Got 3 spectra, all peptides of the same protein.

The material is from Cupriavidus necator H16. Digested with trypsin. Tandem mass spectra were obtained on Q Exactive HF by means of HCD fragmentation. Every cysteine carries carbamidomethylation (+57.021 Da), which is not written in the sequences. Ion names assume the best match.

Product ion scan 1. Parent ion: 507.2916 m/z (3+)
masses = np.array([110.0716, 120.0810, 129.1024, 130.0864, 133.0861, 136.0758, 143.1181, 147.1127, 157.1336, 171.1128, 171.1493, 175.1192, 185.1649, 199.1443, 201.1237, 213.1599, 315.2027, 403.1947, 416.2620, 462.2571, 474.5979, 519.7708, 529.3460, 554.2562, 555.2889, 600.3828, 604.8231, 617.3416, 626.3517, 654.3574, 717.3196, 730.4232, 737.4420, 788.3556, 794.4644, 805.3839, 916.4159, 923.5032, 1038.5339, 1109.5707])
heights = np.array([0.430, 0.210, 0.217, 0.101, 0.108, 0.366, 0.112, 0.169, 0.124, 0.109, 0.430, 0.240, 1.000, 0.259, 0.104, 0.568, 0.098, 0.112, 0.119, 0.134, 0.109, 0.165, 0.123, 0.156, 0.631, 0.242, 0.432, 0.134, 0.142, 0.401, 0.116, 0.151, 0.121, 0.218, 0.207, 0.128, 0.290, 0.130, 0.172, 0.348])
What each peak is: 110.0716: imm(H), 143.1181: int VA-CO, 171.1128: int VA, 171.1493: int VV-CO, 175.1192: y1, 185.1649: a2, 199.1443: int VV, 213.1599: b2, 416.2620: y3, 462.2571: y8++, 519.7708: y9++, 529.3460: y4, 555.2889: y10++, 600.3828: y5, 604.8231: y11++, 654.3574: y12++, 737.4420: y6, 794.4644: y7, 923.5032: y8, 1038.5339: y9, 1109.5707: y10
Putative peptide: LVVVADEGHALLQR [0.99]

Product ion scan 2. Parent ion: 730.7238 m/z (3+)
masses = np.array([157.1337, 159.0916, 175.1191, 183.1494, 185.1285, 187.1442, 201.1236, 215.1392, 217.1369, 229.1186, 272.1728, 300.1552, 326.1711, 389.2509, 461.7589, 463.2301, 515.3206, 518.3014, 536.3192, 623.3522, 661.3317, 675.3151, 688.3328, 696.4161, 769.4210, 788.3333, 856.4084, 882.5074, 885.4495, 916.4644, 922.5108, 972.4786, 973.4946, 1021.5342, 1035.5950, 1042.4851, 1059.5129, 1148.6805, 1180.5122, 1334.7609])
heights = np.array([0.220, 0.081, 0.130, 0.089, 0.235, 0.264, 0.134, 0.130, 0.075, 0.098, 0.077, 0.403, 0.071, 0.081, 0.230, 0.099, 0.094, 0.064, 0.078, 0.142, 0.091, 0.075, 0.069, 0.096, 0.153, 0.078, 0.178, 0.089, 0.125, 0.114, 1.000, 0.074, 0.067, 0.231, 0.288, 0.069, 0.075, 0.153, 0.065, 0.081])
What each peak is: 157.1337: a2, 159.0916: imm(W), 175.1191: y1, 185.1285: b2, 187.1442: int IT-CO, 201.1236: int DL-CO, 215.1392: int IT, 229.1186: int DL, 300.1552: b3, 389.2509: y3, 461.7589: y8++, 518.3014: y9++, 696.4161: y6, 856.4084: b8, 922.5108: y8, 1035.5950: y9, 1042.4851: b9, 1148.6805: y10, 1334.7609: y11
Putative peptide: LADLADQEWLLPEGHITLR [0.99]

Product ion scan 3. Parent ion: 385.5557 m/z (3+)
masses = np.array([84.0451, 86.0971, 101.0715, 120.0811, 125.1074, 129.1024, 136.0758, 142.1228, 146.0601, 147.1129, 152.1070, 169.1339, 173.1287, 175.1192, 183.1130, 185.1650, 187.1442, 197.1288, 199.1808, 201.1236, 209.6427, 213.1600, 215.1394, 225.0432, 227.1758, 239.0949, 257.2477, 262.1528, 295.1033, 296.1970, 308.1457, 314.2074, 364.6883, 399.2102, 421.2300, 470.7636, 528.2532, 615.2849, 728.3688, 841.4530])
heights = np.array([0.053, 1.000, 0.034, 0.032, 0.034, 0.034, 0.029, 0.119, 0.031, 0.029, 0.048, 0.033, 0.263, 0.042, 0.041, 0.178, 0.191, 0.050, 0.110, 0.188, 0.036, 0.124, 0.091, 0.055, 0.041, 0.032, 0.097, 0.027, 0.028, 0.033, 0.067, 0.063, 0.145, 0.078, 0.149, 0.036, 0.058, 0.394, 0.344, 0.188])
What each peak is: 84.0451: imm(E-H2O), 86.0971: imm(L/I), 173.1287: int TV-CO, 175.1192: y1, 183.1130: int TV-H2O, 185.1650: int VL-CO, 187.1442: a2, 197.1288: b2-H2O, 199.1808: int LL-CO, 201.1236: int TV, 213.1600: int VL, 215.1394: b2, 227.1758: int LL, 262.1528: y2, 296.1970: b3-H2O, 308.1457: y5++, 314.2074: b3, 364.6883: y6++, 399.2102: y3, 421.2300: y7++, 470.7636: y8++, 528.2532: y4, 615.2849: y5, 728.3688: y6, 841.4530: y7
Putative peptide: LTVLLSEHSR [0.99]

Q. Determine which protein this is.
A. LysR family transcriptional regulator (H16_B0911, Q0K2S1).

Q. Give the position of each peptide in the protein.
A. LVVVADEGHALLQR (167-180), LADLADQEWLLPEGHITLR (185-203), LTVLLSEHSR (288-297).

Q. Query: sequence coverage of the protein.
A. The protein has 297 residues and they cover 43 of them (14%).